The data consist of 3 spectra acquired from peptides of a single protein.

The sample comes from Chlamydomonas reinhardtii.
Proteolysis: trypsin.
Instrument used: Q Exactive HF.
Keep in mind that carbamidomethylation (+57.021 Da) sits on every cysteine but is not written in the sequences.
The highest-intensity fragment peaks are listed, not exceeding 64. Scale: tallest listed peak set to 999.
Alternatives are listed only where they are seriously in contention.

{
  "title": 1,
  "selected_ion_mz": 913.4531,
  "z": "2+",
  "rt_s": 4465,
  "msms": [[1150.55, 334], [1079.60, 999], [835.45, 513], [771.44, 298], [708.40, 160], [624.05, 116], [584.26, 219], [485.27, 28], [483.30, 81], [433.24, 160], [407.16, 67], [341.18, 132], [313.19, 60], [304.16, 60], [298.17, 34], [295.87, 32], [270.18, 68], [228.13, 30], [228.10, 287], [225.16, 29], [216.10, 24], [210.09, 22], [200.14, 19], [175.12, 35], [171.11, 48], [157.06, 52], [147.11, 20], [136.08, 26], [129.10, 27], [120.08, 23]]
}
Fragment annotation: y1 = 147.11, y4 = 433.24, y6 = 708.40, b1 = 157.06, b2 = 228.10, b3 = 341.18, b5 = 584.26, y1-H2O = 129.10, y2-H2O = 200.14, b2-H2O = 210.09, a3 = 313.19, internal-NEY = 407.16, imm(F) = 120.08, imm(Y) = 136.08
Rank 1: [+27.9949]-QAINEYLEEFKSQAK - 0.90

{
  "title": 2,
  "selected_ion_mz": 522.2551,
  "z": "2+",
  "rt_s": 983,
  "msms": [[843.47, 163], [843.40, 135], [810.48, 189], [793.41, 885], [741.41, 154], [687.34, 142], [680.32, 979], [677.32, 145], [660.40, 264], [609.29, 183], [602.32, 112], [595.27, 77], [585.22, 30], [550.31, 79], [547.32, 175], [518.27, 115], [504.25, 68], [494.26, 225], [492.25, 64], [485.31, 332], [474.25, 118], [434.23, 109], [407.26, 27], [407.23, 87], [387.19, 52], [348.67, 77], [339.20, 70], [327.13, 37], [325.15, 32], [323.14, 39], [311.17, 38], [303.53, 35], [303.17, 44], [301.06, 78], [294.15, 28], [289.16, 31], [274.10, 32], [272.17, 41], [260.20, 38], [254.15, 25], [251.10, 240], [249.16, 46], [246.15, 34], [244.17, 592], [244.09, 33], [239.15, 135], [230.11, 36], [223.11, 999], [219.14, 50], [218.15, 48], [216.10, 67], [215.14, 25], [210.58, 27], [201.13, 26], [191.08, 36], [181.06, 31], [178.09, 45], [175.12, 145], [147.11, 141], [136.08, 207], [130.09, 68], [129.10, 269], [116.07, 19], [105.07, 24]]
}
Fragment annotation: y1 = 147.11, y2 = 244.17, y3 = 407.23, y4 = 494.26, y5 = 609.29, y6 = 680.32, y7 = 793.41, b2 = 251.10, y1-H2O = 129.10, y1-NH3 = 130.09, a2 = 223.11, internal-AN[+0.9840]S = 274.10, internal-LAN[+0.9840]S = 387.19, imm(Y) = 136.08
Rank 1: SYLAN[+0.9840]SYPK - 0.99

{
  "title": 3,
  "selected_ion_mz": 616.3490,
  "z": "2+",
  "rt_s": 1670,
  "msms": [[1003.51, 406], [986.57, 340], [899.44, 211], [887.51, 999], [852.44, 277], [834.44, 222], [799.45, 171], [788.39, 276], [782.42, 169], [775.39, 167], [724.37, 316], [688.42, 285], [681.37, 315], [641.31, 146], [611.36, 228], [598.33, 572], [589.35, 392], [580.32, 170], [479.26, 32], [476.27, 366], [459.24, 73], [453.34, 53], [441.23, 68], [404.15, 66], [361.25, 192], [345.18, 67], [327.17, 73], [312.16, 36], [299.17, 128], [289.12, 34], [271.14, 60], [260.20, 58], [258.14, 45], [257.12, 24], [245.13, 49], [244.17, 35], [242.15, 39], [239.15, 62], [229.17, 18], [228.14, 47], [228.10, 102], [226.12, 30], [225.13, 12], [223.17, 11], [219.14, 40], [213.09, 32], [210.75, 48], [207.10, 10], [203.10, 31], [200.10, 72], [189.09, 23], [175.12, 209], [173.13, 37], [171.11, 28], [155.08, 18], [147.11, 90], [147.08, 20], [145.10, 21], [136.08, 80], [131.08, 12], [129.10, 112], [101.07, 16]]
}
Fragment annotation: y1 = 147.11, y2 = 260.20, y3 = 361.25, y4 = 476.27, y5 = 589.35, y6 = 688.42, y8 = 887.51, b4 = 345.18, y1-H2O = 129.10, y4-NH3 = 459.24, y7-NH3 = 799.45, b3-H2O = 228.10, b4-H2O = 327.17, a2 = 131.08, internal-SVA = 258.14, internal-VAQ = 299.17, imm(Q) = 101.07
Rank 1: ASSVAQVLN[+0.9840]TLK - 0.99

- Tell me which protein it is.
  ATP synthase subunit alpha, chloroplastic (atpA, P26526).

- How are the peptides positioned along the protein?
  ASSVAQVLNTLK (203-214), SYLANSYPK (463-471), QAINEYLEEFKSQAK (492-506).

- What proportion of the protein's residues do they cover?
  Residues covered: 36; residues in the protein: 508; coverage: 7%.